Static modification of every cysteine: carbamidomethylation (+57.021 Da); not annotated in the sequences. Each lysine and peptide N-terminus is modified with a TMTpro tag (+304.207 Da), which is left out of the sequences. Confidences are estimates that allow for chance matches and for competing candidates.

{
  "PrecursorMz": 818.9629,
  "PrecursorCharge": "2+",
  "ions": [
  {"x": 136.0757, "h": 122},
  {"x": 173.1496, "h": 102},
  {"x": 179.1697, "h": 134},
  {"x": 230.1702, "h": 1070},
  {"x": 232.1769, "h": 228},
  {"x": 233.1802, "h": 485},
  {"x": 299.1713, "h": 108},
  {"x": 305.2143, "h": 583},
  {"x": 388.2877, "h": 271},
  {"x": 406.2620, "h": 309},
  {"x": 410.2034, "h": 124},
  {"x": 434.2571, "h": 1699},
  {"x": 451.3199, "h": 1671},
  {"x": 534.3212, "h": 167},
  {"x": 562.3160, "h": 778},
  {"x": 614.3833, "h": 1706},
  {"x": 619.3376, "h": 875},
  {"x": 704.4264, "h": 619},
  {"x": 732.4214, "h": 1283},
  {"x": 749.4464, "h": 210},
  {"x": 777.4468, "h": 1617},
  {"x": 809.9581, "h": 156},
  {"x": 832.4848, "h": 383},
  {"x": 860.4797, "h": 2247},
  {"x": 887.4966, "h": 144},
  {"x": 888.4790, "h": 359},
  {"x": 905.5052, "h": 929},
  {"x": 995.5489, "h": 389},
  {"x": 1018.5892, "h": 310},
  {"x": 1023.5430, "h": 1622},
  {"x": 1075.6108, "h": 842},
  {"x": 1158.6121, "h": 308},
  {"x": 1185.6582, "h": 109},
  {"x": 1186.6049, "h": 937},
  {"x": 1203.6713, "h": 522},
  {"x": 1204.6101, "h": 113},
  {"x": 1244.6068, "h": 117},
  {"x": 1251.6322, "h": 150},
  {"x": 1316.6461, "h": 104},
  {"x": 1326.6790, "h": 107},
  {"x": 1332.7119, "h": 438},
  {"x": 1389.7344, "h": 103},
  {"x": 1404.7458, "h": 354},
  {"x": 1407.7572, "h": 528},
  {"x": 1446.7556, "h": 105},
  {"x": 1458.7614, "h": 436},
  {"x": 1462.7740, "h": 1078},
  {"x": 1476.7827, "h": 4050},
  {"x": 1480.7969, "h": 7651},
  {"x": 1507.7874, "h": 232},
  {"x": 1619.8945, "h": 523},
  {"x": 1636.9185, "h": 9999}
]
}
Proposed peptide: EQGLQYYK
Estimated confidence: 99%
Monoisotopic mass: 1635.9118 Da | Matched intensity: 62% | Organism: Python bivittatus | Measured neutral mass: 1635.911 Da | Residues whose order the peaks leave open: none
Annotation:
mz,ion
136.0757,imm. Y
299.1713,internal-QGL
305.2143,tag ion
406.2620,a1+
434.2571,b1+
451.3199,y1+
534.3212,a2+
562.3160,b2+
614.3833,y2+
619.3376,b3+
704.4264,a4+
732.4214,b4+
777.4468,y3+
809.9581,precursor-H2O++
832.4848,a5+
860.4797,b5+
887.4966,y4-H2O+
888.4790,y4-NH3+
905.5052,y4+
995.5489,a6+
1018.5892,y5+
1023.5430,b6+
1075.6108,y6+
1158.6121,a7+
1186.6049,b7+
1203.6713,y7+
1636.9185,precursor+

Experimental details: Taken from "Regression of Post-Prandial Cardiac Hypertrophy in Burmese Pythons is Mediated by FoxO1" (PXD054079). The sample was taken from Python bivittatus. Conditions of this sample: material: heart ventricle tissue; mixed: pooled feeding timepoints (TMT multiplex). The protease here was trypsin. Tandem mass spectra were obtained on Q Exactive HF-X. Fragment m/z values are singly charged equivalents where a charge could be assigned, and as recorded otherwise.